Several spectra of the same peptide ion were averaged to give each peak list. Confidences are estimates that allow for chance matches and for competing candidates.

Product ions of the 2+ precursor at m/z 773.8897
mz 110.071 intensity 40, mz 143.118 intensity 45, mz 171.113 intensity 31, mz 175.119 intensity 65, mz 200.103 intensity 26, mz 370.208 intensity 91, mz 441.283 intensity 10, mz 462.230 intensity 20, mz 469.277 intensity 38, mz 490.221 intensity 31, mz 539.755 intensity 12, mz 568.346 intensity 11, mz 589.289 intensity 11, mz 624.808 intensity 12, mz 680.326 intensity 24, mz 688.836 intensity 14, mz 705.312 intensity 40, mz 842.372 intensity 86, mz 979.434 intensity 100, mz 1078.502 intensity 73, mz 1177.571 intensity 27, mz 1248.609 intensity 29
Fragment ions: imm. H 110.071; a2 143.118; b2 171.113; y1 175.119; internal QA 200.103; b4 370.208; a5 441.283; y4 462.230; b5 469.277; y8²⁺ 490.221; y9²⁺ 539.755; b6 568.346; y10²⁺ 589.289; y11²⁺ 624.808; y12-NH3²⁺ 680.326; y12²⁺ 688.836; y6 705.312; y7 842.372; y8 979.434; y9 1078.502; y10 1177.571; y11 1248.609
Assignment: AVQAVVHHNETADR [confident]
Mods: none; Theoretical neutral mass: 1545.7648 Da; Cleavages seen: 9 of 13; Protein: 3-hydroxy-5-phosphonooxypentane-2,4-dione thiolase (lsrF, P76143); Stretches of unproven order: A1-V2, N9-E10, T11-D13

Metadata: The sample was prepared from Escherichia coli. Fragmentation technique: HCD.